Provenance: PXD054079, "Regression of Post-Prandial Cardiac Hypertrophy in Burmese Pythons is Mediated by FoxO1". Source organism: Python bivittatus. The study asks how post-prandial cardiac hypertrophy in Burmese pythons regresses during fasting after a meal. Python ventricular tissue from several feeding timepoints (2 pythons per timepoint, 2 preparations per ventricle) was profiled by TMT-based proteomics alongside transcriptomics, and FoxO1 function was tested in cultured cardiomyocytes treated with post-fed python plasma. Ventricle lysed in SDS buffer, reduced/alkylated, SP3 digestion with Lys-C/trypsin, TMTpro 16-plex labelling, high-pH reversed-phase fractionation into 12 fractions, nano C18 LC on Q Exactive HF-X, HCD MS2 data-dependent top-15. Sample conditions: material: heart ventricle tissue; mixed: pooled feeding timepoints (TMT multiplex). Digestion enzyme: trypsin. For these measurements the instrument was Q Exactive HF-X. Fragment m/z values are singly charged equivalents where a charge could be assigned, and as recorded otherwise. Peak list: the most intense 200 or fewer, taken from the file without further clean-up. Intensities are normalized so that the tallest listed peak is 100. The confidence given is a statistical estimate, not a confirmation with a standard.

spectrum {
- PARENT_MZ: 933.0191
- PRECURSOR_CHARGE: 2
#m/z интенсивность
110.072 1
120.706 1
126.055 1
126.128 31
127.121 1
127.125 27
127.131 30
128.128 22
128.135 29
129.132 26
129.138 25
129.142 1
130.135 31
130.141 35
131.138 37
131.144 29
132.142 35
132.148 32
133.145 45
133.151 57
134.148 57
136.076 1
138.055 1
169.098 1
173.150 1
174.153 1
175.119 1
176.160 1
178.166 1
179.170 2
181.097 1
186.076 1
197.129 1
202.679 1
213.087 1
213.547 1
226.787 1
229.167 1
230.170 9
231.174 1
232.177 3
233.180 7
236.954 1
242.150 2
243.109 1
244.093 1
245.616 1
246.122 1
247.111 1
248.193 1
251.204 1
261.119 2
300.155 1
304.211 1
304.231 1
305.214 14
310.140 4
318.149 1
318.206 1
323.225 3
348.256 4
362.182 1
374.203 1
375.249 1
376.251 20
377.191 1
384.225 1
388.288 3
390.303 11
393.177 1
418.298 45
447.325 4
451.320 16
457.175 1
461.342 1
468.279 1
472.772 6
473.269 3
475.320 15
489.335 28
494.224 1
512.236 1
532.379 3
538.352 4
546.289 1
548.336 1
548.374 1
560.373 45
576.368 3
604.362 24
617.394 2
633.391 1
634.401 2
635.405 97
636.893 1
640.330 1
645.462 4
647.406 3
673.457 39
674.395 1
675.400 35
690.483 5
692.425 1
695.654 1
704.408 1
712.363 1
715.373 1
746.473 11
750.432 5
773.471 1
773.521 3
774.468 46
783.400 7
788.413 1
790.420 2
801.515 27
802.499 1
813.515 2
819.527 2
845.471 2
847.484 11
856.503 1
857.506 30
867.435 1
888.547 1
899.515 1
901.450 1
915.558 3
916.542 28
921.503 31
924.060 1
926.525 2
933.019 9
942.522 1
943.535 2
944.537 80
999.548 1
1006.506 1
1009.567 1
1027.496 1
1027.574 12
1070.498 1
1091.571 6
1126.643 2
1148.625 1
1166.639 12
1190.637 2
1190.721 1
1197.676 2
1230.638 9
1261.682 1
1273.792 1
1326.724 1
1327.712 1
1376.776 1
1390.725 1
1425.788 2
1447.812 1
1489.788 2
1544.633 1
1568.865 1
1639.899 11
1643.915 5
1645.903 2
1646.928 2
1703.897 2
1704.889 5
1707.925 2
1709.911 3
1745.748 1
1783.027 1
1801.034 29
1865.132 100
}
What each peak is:
126.13: tag reporter
127.12: tag reporter
127.13: tag reporter
127.13: tag reporter
128.13: tag reporter
128.14: tag reporter
129.13: tag reporter
129.14: tag reporter
129.14: tag reporter
130.14: tag reporter
130.14: tag reporter
131.14: tag reporter
131.14: tag reporter
132.14: tag reporter
132.15: tag reporter
133.15: tag reporter
133.15: tag reporter
134.15: tag reporter
213.09: int(PD)
247.11: int(VM(+15.99))
300.16: int(VEA)
305.21: intact tag
310.14: int(PPD)
318.15: int(AVM(+15.99))
348.26: a1
376.25: b1
447.33: a2
451.32: y1
457.18: int(M(+15.99)PPD)
472.77: y6(2+)
473.27: y6(2+) M+1
475.32: b2
494.22: int(PPDPS)
538.35: y2
546.29: y7(2+)
576.37: a3
604.36: b3
617.39: y3-H2O
635.41: y3
647.41: a4
675.40: b4
746.47: a5
750.43: y4
774.47: b5
847.48: y5
857.51: b6-CH4SO
921.50: b6
926.53: y6-H2O
933.02: prec(2+)
944.54: y6
1027.57: y7-CH4SO
1091.57: y7
1126.64: y8-CH4SO
1166.64: b9-CH4SO
1190.64: y8
1197.68: y9-CH4SO
1230.64: b9
1261.68: y9
1326.72: y10-CH4SO
1390.73: y10
1425.79: y11-CH4SO
1489.79: y11
Putative peptide: (+304.21)-AVEAVM(+15.99)PPDPSK(+304.21)
ID confidence: very strong
PTMs: a TMTpro tag on the N-terminus, oxidation on M6 and a TMTpro tag on K12; Calculated mass: 1864.0261 Da; Intensity explained: 68%; Precursor neutral mass: 1864.024 Da; Order taken from the database: none